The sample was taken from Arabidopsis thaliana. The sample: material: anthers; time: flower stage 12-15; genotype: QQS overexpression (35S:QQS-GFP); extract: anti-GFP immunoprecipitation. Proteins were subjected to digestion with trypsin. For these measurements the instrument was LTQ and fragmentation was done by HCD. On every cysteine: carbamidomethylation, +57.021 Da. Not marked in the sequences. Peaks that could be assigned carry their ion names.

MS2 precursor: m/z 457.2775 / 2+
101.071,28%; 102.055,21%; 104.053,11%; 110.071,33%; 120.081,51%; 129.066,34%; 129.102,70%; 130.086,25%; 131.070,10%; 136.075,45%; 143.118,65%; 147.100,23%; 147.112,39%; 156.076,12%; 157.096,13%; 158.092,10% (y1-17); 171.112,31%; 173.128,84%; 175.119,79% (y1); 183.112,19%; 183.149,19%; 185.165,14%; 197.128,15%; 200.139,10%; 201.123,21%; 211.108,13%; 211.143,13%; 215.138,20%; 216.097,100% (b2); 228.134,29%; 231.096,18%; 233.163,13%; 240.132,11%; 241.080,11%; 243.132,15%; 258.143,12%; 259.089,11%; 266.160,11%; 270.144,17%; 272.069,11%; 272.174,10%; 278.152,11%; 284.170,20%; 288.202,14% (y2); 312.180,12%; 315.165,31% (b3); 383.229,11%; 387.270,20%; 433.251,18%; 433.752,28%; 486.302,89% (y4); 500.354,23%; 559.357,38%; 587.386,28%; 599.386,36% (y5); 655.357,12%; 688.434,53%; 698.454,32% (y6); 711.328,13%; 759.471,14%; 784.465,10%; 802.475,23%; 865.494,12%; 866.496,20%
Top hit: TNVLPTLR [98%]
Modified residues: none | Error: +1.3 ppm | Intensity explained: 24% | Bond coverage: 5 of 7 | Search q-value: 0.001 | Measured neutral mass: 912.540 Da | Specificity: one end was not made by the enzyme | Residues the ladder does not order: T1-N2, P5-T6